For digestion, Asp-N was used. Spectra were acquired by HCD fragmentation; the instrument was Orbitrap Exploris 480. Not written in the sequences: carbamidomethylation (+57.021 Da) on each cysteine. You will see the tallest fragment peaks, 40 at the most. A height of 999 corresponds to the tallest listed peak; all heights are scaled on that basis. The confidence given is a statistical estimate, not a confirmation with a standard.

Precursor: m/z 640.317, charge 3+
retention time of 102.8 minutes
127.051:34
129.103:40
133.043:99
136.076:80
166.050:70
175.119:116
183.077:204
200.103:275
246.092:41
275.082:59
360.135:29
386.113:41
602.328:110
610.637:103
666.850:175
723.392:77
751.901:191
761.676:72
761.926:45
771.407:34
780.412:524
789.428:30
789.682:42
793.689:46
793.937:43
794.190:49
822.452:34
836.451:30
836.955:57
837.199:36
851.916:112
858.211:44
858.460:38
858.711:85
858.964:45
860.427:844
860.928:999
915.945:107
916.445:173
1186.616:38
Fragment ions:
| m/z | ion |
|---|---|
| 175.119 | y_1 |
| 602.328 | y_10++ |
| 666.850 | y_11++ |
| 723.392 | y_12++ |
| 751.901 | y_13++ |
| 780.412 | y_14++ |
| 860.427 | y_15++ |
| 200.103 | b_2 |
| 360.135 | b_3 |
| 1186.616 | y_10-NH3 |
| 771.407 | y_14-H2O++ |
| 851.916 | y_15-NH3++ |
| 915.945 | y_16-NH3++ |
| 183.077 | b_2-NH3 |
| 275.082 | int(CGG) |
| 133.043 | Imm-C(cam) |
| 860.928 | y_15++ 13C |
| 916.445 | y_16-NH3++ 13C |
ID: AQCGGLECMLNRLAGIR 0.90
Modified residues: only the fixed ones | Calculated monoisotopic mass: 1917.9335 Da | Bonds covered: 7 of 16 | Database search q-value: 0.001 | Cleavage: one end was not made by the enzyme | Order not shown by the fragments: A1-Q2, C8-I16